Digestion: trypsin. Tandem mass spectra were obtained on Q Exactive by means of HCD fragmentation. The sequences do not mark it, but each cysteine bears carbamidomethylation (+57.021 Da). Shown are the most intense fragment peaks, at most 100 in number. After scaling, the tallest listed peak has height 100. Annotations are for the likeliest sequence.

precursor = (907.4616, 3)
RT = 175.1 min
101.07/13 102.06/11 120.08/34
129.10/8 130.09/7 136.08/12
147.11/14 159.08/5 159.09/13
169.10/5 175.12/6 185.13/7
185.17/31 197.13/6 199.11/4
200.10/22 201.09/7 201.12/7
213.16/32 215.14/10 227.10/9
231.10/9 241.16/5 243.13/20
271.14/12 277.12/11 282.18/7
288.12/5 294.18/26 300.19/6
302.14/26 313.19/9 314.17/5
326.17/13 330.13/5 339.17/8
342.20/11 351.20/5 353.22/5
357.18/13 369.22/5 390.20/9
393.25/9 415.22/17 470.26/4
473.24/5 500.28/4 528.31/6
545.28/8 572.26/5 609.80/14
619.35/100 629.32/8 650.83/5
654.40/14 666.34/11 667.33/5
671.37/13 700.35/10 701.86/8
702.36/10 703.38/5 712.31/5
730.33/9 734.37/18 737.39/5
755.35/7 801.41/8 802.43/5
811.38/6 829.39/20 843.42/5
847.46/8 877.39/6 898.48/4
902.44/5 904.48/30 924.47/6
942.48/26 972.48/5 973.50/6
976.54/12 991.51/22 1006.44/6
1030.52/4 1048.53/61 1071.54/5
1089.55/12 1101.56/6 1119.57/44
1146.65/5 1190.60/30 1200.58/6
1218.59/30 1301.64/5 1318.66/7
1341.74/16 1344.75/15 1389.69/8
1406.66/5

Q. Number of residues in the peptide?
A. 26 residues.

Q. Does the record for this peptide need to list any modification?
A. No, none to report.

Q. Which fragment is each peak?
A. y1 +K at 147.11 | y2 +F at 294.18 | y3 +V at 393.25 | y3^2+ at 197.13 | y5 +PE at 619.35 | y6 +D at 734.37 | y7 +L at 847.46 | y8 +G at 904.48 | y9 +S at 991.51 | y10 +G at 1048.53 | y11 +A at 1119.57 | y12 +A at 1190.60 | y13 +Q at 1318.66 | b2 +VL at 213.16 | b3 +S at 300.19 | b5 +AE at 500.28 | b6 +E at 629.32 | b7 +A at 700.35 | b8 +E at 829.39 | b9 +L at 942.48 | b10 +F at 1089.55 | b11 +E at 1218.59 | y1-H2O at 129.10 | y1-NH3 at 130.09 | y9-H2O at 973.50 | y10-H2O at 1030.52 | y11-H2O at 1101.56 | y13-NH3 at 1301.64 | y13-H2O^2+ at 650.83 | b3-H2O at 282.18 | b4-H2O at 353.22 | b8-H2O at 811.38 | b9-H2O at 924.47 | b10-H2O at 1071.54 | b11-H2O at 1200.58 | a2 at 185.17 | int. SA at 159.08 | int. LA at 185.13 | int. PE-CO at 199.11 | int. AQ at 200.10 | int. AE at 201.09 | int. LS at 201.12 | int. EL-CO at 215.14 | int. PE at 227.10 | int. EL at 243.13 | int. AQA at 271.14 | int. FE at 277.12 | int. SAE at 288.12 | int. LAQ at 313.19 | int. AEL at 314.17 | int. LDP at 326.17 | int. AEE at 330.13 | int. ELF at 390.20 | int. PEVF at 473.24 | Q immonium at 101.07 | E immonium at 102.06 | F immonium at 120.08

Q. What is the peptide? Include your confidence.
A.
* VLSAEEAELFELAQAAGSGLDPEVFK	99%